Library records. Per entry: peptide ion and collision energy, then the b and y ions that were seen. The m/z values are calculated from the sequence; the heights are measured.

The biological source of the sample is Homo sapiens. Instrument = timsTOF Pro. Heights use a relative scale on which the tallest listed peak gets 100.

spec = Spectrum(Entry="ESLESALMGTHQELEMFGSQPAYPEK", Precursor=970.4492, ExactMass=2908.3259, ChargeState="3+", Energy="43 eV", peaks=[(373.208, 100, "y3"), (459.209, 28, "b4"), (536.271, 12, "y4"), (617.278, 61, "b6"), (704.361, 88, "y6"), (707.319, 22, "b13++"), (730.362, 54, "b7"), (763.861, 69, "b14++"), (813.379, 43, "y14++"), (828.383, 23, "b15++"), (861.402, 27, "b8"), (877.409, 46, "y15++"), (893.903, 8, "b16++"), (919.452, 62, "y8"), (967.437, 47, "b17++"), (976.473, 55, "y9"), (1039.464, 40, "b19++"), (1090.493, 39, "y19++"), (1123.542, 27, "y10"), (1147.035, 41, "y20++"), (1156.530, 5, "b11"), (1226.070, 44, "y22++"), (1254.582, 37, "y11"), (1290.591, 32, "y23++"), (1347.133, 46, "y24++"), (1383.625, 6, "y12"), (1413.631, 13, "b13"), (1526.716, 11, "b14")])

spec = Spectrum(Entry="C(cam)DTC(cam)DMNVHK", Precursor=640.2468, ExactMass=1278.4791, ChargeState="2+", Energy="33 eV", peaks=[(276.065, 100, "b2"), (284.172, 75, "y2"), (377.113, 88, "b3"), (383.240, 67, "y3"), (537.143, 80, "b4"), (628.324, 48, "y5"), (652.170, 60, "b5"), (743.350, 55, "y6"), (783.211, 57, "b6"), (897.254, 35, "b7"), (903.381, 47, "y7"), (996.322, 46, "b8"), (1004.429, 43, "y8"), (1119.456, 44, "y9")])

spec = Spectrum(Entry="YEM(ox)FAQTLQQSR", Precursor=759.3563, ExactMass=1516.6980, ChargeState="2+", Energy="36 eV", peaks=[(262.151, 76, "y2"), (440.149, 100, "b3"), (518.268, 67, "y4"), (631.352, 79, "y5"), (658.254, 49, "b5"), (732.400, 64, "y6"), (786.313, 64, "b6"), (931.496, 51, "y8")])

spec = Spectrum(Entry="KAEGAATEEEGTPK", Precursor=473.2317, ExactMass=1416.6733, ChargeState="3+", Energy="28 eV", peaks=[(329.182, 45, "b3"), (402.235, 33, "y4"), (444.209, 55, "b9++"), (457.241, 100, "b5"), (528.278, 46, "b6"), (531.277, 47, "y5"), (537.241, 56, "b11++"), (545.257, 60, "y11++"), (629.325, 43, "b7"), (789.362, 43, "y7")])

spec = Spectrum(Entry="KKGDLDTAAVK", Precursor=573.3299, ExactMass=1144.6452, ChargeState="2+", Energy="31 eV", peaks=[(246.181, 8, "y2"), (257.197, 100, "b2"), (388.255, 65, "y4"), (604.330, 98, "y6"), (657.357, 69, "b6"), (717.414, 69, "y7"), (758.404, 43, "b7"), (829.441, 47, "b8"), (832.441, 50, "y8"), (889.463, 75, "y9"), (900.479, 85, "b9"), (1017.557, 45, "y10")])

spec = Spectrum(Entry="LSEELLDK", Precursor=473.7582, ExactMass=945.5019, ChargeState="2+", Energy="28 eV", peaks=[(262.140, 35, "y2"), (330.166, 31, "b3"), (375.224, 78, "y3"), (459.209, 65, "b4"), (488.308, 62, "y4"), (572.293, 46, "b5"), (617.350, 39, "y5"), (746.393, 6, "y6"), (833.425, 100, "y7")])

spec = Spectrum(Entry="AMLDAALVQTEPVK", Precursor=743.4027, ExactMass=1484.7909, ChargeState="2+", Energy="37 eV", peaks=[(343.234, 74, "y3"), (573.324, 60, "y5"), (800.451, 100, "y7"), (913.535, 67, "y8"), (1170.636, 66, "y11")])

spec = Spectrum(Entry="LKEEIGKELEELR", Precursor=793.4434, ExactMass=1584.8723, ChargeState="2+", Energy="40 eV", peaks=[(242.186, 63, "b2"), (288.203, 51, "y2"), (371.229, 46, "b3"), (417.246, 39, "y3"), (500.271, 42, "b4"), (546.288, 45, "y4"), (613.356, 48, "b5"), (659.372, 29, "y5"), (670.377, 33, "b6"), (788.415, 73, "y6"), (798.472, 32, "b7"), (916.510, 73, "y7"), (927.515, 41, "b8"), (973.531, 100, "y8"), (1086.615, 12, "y9"), (1215.658, 44, "y10"), (1344.701, 13, "y11")])

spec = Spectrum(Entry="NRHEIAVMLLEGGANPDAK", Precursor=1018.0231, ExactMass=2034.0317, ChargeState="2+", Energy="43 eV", peaks=[(430.230, 100, "y4"), (544.273, 92, "y5"), (820.442, 70, "b7"), (858.395, 31, "y9"), (951.483, 39, "b8"), (971.479, 76, "y10")])

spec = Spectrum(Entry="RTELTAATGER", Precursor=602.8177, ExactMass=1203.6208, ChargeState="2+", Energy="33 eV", peaks=[(361.183, 100, "y3"), (387.199, 36, "b3"), (462.231, 69, "y4"), (500.283, 25, "b4"), (601.330, 37, "b5"), (672.367, 35, "b6"), (705.353, 50, "y7"), (743.405, 32, "b7"), (818.437, 88, "y8"), (844.452, 30, "b8"), (947.479, 6, "y9"), (1030.516, 39, "b10"), (1048.527, 17, "y10")])

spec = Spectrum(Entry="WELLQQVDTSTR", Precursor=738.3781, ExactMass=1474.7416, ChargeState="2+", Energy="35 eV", peaks=[(316.129, 53, "b2"), (363.199, 14, "y3"), (429.213, 55, "b3"), (464.246, 50, "y4"), (542.297, 18, "b4"), (579.273, 52, "y5"), (670.356, 33, "b5"), (678.342, 20, "y6"), (798.414, 12, "b6"), (806.400, 66, "y7"), (897.483, 15, "b7"), (934.459, 100, "y8"), (1012.510, 10, "b8"), (1047.543, 22, "y9"), (1160.627, 24, "y10"), (1289.670, 12, "y11")])

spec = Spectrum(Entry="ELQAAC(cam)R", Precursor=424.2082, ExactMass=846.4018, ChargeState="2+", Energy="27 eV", peaks=[(335.150, 47, "y2"), (371.193, 29, "b3"), (406.187, 73, "y3"), (477.224, 100, "y4"), (605.282, 82, "y5"), (718.366, 35, "y6")])